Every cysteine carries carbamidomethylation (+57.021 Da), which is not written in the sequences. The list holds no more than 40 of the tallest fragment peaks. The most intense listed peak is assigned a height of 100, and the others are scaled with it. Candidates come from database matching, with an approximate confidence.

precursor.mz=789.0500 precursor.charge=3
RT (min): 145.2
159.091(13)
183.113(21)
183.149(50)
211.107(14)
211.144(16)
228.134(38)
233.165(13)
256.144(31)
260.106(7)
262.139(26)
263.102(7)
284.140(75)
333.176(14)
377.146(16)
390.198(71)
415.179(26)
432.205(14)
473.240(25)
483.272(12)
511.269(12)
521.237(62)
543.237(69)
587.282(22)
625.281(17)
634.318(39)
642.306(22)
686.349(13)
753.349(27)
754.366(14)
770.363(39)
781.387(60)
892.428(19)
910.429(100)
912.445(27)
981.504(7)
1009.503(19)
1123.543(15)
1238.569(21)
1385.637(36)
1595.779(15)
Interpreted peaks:
262.139  y2 +DK
333.176  y3 +A
390.198  y4 +G
521.237  y5 +M
634.318  y6 +L
781.387  y7 +F
910.429  y8 +E
1009.503  y9 +V
1123.543  y10 +N
1238.569  y11 +D
1385.637  y12 +F
1595.779  y14 +PI
228.134  b2 +LN
511.269  b4 +PW
642.306  b5 +M
770.363  b6 +Q
892.428  y8-H2O
211.107  b2-NH3
625.281  b5-NH3
483.272  a4
183.149  int. PI-CO
211.144  int. PI
256.144  int. PW-CO
260.106  int. MQ
263.102  int. FD
284.140  int. PW
377.146  int. FDN
415.179  int. PWM
473.240  int. PIFD
543.237  int. PWMQ
587.282  int. PIFDN
686.349  int. PIFDNV
159.091  Imm-W
Possible identities:
- LNPWMQPIFDNVEFLMGADK [high, 99%]
Formula: C109H161N25O30S2
Theoretical neutral mass: 2364.1283 Da
Matched intensity: 89%
Neutral mass: 2364.128 Da
Residues whose order the peaks leave open: L1-N2, P3-W4, P7-I8, D19-K20

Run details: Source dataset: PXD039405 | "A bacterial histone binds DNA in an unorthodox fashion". Recorded for this sample: organism: Bdellovibrio bacteriovorus; material: cells; extract: whole cell extract; method: Q Exactive, HCD, 120 min gradient. Protein digestion was performed with trypsin. The spectra were recorded with HCD fragmentation.